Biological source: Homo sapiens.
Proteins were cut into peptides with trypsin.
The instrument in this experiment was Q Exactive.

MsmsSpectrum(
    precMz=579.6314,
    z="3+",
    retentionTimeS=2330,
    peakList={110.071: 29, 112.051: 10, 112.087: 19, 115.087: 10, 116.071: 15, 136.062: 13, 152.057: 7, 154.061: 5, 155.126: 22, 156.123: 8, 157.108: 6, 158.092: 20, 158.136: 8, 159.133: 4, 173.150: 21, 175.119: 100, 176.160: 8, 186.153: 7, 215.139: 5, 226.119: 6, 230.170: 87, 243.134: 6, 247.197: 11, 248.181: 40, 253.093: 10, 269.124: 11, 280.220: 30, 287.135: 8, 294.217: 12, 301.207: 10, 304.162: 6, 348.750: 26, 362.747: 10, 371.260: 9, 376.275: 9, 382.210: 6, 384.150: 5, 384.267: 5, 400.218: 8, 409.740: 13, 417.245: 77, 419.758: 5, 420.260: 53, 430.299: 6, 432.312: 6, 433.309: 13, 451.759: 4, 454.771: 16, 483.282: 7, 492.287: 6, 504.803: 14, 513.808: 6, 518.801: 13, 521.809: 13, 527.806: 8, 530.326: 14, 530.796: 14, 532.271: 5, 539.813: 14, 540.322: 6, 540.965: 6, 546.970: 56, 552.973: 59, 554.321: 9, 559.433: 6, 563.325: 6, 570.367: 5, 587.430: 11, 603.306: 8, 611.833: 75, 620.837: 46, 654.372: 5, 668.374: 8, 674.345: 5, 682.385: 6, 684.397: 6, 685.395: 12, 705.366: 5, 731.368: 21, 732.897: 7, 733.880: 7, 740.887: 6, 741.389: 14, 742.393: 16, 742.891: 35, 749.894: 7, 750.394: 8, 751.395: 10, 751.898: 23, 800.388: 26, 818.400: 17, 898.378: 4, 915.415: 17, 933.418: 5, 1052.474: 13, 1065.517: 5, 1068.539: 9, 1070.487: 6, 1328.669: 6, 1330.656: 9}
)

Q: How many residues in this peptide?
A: Residue count: 11.

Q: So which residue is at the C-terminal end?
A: R = arginine.

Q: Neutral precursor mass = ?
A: Multiplying (m/z − 1.00728) by 3 gives a neutral mass of 1735.872 Da.

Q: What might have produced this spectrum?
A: [TMT6plex]-K[TMT6plex]HDS[Phospho]GAADLER (confident)

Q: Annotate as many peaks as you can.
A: 175.119 [y1]; 304.162 [y2]; 417.245 [y3]; 532.271 [y4]; 603.306 [y5]; 674.345 [y6]; 731.368 [y7]; 587.430 [b1]; 294.217 [b1²⁺]; 362.747 [b2²⁺]; 420.260 [b3²⁺]; 157.108 [y1-H2O]; 158.092 [y1-NH3]; 287.135 [y2-NH3]; 400.218 [y3-NH3]; 800.388 [y8-H3PO4]; 915.415 [y9-H3PO4]; 1052.474 [y10-H3PO4]; 454.771 [b4-H3PO4²⁺]; 483.282 [b5-H3PO4²⁺]; 518.801 [b6-H3PO4²⁺]; 554.321 [b7-H3PO4²⁺]; 611.833 [b8-H3PO4²⁺]; 668.374 [b9-H3PO4²⁺]; 732.897 [b10-H3PO4²⁺]; 559.433 [a1]; 546.970 [precursor-H3PO4³⁺]; 215.139 [int(LE-CO)]; 243.134 [int(LE)]; 253.093 [int(HD)]; 110.071 [imm. H]; 112.087 [imm. R-NH3]; 230.170 [cleaved tag]